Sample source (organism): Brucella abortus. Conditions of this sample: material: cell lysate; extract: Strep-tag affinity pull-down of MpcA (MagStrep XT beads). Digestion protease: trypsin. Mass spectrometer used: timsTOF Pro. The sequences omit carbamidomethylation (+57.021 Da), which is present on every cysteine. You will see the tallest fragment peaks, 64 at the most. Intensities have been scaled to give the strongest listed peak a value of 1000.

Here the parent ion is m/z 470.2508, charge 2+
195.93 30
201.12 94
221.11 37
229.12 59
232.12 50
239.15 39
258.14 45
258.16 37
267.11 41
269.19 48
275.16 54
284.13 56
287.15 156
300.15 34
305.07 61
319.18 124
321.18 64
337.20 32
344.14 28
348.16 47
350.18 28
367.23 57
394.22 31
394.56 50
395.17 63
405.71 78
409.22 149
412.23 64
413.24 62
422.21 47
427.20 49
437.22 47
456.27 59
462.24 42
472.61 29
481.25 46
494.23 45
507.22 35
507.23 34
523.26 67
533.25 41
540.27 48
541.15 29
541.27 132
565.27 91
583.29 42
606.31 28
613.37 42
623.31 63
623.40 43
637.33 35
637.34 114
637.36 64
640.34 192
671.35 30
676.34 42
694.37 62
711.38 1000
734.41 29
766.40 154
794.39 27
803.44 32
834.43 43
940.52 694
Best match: DLAVEHQK
Chance of being right: 0.99
Other possibilities: -
Modified residues: none; Molecular formula: C40H66N12O14; Calculated monoisotopic mass: 938.4821 Da; Matched intensity: 37%; Source protein: Na(+)/H(+) antiporter NhaA (nhaA, Q2YMB3); Organism: Brucella abortus; Order taken from the database: D1-L2, H6-K8
Identified fragments:
412.23,y3
541.27,y4
640.34,y5
711.38,y6
229.12,b2
300.15,b3
258.14,y2-NH3
394.22,y3-H2O
523.26,y4-H2O
623.31,y5-NH3
201.12,a2
395.17,EHQ internal
413.24,LAVE internal
494.23,VEHQ internal